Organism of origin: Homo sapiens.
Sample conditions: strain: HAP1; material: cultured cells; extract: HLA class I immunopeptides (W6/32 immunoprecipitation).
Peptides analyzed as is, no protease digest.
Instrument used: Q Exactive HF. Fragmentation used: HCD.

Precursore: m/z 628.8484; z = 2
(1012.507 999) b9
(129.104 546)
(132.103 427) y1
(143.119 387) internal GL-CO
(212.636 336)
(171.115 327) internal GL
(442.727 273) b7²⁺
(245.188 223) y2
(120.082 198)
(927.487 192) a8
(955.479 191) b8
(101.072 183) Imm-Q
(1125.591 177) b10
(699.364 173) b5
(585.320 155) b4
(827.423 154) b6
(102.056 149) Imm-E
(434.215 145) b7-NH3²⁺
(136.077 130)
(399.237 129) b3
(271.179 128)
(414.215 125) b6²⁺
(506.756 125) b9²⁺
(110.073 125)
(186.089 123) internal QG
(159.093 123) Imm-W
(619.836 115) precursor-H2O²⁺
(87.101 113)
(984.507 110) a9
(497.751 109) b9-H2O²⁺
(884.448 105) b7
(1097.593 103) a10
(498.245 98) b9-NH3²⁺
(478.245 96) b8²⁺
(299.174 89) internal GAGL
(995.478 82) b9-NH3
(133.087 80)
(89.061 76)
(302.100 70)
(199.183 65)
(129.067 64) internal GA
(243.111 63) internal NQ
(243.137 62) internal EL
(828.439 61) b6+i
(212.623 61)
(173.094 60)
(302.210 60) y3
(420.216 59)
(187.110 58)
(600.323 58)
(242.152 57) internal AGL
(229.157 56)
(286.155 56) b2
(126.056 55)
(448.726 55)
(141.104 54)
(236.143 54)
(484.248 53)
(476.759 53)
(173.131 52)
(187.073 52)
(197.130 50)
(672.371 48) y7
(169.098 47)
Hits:
* RELWNQGAGLL	confident, 99%
Calculated monoisotopic mass: 1255.6673 Da | Precursor mass error: +11.9 ppm | Intensity explained: 69% | Bond coverage: 9 of 10 | Source protein: Dolichyl-diphosphooligosaccharide--protein glycosyltransferase subunit STT3B (STT3B, Q8TCJ2) | Protein's organism: Homo sapiens | Measured neutral mass: 1255.682 Da | Order not shown by the fragments: R1-E2